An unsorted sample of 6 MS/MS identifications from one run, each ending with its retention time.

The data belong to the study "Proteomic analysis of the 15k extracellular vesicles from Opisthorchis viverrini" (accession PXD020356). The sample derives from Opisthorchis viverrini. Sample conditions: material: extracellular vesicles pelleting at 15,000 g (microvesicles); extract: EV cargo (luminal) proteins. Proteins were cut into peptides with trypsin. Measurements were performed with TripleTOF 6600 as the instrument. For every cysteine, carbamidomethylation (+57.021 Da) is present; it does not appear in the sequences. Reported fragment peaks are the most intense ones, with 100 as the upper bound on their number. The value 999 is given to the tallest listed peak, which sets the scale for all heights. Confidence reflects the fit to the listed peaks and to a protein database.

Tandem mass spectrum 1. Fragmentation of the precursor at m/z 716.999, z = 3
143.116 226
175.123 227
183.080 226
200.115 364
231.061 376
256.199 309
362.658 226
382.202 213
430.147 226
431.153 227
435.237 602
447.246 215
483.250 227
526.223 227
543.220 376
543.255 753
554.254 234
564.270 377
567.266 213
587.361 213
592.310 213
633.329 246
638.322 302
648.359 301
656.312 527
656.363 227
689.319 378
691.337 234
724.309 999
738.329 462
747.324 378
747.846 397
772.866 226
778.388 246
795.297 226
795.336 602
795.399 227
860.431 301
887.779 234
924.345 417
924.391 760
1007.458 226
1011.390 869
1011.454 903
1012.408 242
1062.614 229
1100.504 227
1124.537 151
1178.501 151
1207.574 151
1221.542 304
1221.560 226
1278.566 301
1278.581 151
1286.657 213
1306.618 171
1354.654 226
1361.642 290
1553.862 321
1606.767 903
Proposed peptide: DDAQLLGGTGPLSEACEPYR
Conf.: confident
Matched peaks: y5+ = 724.309; y15+ = 1606.767; y7+ = 924.391; y3+ = 435.237; y14-H2O++ = 738.329; b2+ = 231.061; b6-H2O+ = 638.322; y16++ = 860.431; y5++ = 362.658; y10+ = 1221.560; b14+ = 1354.654; y11+ = 1278.581
RT (min): 28.3

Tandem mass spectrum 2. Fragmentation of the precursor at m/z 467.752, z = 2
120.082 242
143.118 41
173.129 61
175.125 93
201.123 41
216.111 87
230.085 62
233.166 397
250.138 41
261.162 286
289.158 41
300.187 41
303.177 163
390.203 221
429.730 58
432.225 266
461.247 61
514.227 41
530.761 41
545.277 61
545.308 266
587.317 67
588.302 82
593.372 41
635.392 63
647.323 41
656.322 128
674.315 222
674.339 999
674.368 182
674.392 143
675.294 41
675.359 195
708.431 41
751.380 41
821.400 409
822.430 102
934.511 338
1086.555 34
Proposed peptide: LFELEQR
Conf.: confident
Matched peaks: y5+ = 674.339; y6+ = 821.400; a2+ = 233.166; b2+ = 261.162; y3+ = 432.225; y4+ = 545.308; imm. F = 120.082; b3+ = 390.203; y2+ = 303.177
RT (min): 23.2

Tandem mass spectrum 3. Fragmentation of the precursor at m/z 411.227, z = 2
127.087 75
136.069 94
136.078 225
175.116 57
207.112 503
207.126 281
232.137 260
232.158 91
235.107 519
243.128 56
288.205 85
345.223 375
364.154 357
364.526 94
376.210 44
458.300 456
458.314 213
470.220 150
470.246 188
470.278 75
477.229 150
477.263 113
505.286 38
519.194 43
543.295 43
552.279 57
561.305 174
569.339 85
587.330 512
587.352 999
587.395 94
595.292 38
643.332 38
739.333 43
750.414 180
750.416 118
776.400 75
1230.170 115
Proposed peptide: AYEILGR
Conf.: confident
Matched peaks: y5+ = 587.352; b2+ = 235.107; a2+ = 207.112; y3+ = 345.223; b3+ = 364.154; y2+ = 232.137; imm. Y = 136.078; y4+ = 458.314; y6+ = 750.414; b4+ = 477.229; y5-H2O+ = 569.339; y1+ = 175.116
RT (min): 21.2

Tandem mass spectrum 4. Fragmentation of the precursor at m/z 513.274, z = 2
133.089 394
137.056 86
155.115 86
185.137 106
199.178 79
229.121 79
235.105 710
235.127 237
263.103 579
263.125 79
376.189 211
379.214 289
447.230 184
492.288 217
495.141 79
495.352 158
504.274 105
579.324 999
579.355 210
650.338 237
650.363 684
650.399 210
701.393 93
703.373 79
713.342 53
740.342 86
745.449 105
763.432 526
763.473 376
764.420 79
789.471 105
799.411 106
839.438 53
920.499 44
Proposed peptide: DFLASLFGR
Conf.: confident
Matched peaks: y5+ = 579.324; a2+ = 235.105; y6+ = 650.363; b2+ = 263.103; y7+ = 763.432; y3+ = 379.214; y4+ = 492.288; b3+ = 376.189; b4+ = 447.230; precursor-H2O++ = 504.274; y7-H2O+ = 745.449
RT (min): 38.1

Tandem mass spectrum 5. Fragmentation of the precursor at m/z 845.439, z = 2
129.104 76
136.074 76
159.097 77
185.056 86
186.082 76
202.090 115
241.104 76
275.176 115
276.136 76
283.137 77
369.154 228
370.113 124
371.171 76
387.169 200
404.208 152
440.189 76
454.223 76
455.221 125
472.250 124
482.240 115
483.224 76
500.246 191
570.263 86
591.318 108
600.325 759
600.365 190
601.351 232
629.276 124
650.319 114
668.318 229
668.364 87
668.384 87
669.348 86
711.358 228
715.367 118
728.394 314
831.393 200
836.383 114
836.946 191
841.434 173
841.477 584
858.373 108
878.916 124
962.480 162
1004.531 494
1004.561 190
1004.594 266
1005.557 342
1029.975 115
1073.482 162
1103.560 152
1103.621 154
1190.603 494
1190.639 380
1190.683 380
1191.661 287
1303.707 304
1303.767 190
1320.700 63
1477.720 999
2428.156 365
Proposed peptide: SNGQLSVYIQPVEQK
Conf.: confident
Matched peaks: y5+ = 600.325; y7+ = 841.477; y8+ = 1004.531; y10+ = 1190.639; y6+ = 728.394; y11+ = 1303.707; b4-H2O+ = 369.154; y6-NH3+ = 711.358; b4+ = 387.169; b8-H2O+ = 831.393; b5+ = 500.246; precursor-NH3++ = 836.946; b9+ = 962.480; y9+ = 1103.621; y3+ = 404.208; a5+ = 472.250; y2+ = 275.176; b5-H2O+ = 482.240; b2-NH3+ = 185.056; b6-NH3+ = 570.263; imm. Y = 136.074; b5-NH3+ = 483.224
RT (min): 24.7

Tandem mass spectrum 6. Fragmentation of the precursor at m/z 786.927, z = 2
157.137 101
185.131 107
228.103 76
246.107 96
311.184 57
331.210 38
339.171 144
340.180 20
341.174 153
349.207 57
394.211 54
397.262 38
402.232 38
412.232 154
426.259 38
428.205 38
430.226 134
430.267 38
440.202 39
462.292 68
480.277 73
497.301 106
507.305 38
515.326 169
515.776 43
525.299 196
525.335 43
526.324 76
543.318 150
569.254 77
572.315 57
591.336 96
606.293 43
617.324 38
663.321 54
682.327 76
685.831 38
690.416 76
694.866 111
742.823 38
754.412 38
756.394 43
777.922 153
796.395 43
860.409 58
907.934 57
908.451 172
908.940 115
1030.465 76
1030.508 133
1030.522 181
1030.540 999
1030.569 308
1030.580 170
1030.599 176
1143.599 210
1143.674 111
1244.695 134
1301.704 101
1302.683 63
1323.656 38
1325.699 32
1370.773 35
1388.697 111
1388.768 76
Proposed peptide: ALSGTLPNEVEITTK
Conf.: confident
Matched peaks: y9+ = 1030.540; b6-H2O+ = 525.299; precursor-H2O++ = 777.922; b6+ = 543.318; y11+ = 1244.695; b5+ = 430.226; y13++ = 694.866; b2+ = 185.131; y12+ = 1301.704; y5+ = 591.336; int SGT = 246.107; int PNEVE = 569.254; y6+ = 690.416; y4+ = 462.292; y3+ = 349.207; y10++ = 572.315; y9++ = 515.776; b8+ = 754.412; b13+ = 1325.699
RT (min): 24.9